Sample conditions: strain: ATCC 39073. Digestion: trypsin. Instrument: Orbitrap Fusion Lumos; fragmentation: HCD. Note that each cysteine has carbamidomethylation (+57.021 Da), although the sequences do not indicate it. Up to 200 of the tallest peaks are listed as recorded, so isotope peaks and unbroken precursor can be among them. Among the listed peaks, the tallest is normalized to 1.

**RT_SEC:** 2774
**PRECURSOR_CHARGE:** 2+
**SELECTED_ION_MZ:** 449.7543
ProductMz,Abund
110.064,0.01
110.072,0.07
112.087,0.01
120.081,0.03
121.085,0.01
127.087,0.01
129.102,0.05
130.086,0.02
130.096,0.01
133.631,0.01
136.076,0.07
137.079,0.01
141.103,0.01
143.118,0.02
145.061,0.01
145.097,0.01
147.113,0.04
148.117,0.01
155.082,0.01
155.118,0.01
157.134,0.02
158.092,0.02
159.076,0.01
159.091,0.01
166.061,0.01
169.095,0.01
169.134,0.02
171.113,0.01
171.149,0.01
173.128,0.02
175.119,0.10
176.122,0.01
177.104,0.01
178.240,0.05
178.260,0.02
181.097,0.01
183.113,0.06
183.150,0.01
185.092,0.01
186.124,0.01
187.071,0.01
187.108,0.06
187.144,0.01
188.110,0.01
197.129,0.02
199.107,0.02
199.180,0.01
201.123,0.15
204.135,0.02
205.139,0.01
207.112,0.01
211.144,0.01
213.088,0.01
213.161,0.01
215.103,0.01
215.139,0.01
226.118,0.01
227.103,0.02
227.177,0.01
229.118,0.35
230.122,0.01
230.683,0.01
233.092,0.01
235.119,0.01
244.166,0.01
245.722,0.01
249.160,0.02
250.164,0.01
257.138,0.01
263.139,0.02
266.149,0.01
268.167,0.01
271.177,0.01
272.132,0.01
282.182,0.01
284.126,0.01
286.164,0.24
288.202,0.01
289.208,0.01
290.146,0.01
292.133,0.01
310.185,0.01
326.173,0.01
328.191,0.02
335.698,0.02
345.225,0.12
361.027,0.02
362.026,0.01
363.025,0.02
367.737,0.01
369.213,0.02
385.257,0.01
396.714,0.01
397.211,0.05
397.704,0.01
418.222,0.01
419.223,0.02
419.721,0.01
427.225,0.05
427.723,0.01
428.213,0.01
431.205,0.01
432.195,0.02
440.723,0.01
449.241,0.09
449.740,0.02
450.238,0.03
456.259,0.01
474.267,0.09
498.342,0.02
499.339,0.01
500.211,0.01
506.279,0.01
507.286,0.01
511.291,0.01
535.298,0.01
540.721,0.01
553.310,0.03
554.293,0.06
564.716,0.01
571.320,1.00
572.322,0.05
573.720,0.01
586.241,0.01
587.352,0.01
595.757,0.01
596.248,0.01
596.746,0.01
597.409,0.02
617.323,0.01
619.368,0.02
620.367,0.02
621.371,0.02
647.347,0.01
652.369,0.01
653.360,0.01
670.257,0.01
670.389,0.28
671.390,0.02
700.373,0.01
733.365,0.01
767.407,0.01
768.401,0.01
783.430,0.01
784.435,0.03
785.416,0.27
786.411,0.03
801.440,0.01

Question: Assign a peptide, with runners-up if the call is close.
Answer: IDVPEGLR (prob. 99%)

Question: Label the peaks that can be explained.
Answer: 112.09 (R-17 immonium) | 143.12 (internal-GL-28) | 158.09 (y(1)-17) | 159.08 (internal-EG-28) | 169.13 (internal-VP-28) | 171.11 (internal-GL) | 175.12 (y(1)) | 176.12 (y(1) 13C) | 187.07 (internal-EG) | 187.11 (internal-DV-28) | 188.11 (internal-DV-28 13C) | 197.13 (internal-VP) | 199.11 (internal-PE-28) | 201.12 (a(2)) | 215.10 (internal-DV) | 227.10 (internal-PE) | 229.12 (b(2)) | 230.12 (b(2) 13C) | 271.18 (y(2)-17) | 284.13 (internal-PEG) | 286.16 (y(5)^2) | 288.20 (y(2)) | 326.17 (internal-VPE) | 335.70 (y(6)^2) | 345.23 (y(3)) | 397.21 (internal-PEGL) | 456.26 (y(4)-18) | 474.27 (y(4)) | 553.31 (y(5)-18) | 554.29 (y(5)-17) | 571.32 (y(5)) | 572.32 (y(5) 13C) | 653.36 (y(6)-17) | 670.39 (y(6)) | 671.39 (y(6) 13C) | 767.41 (y(7)-18) | 785.42 (y(7))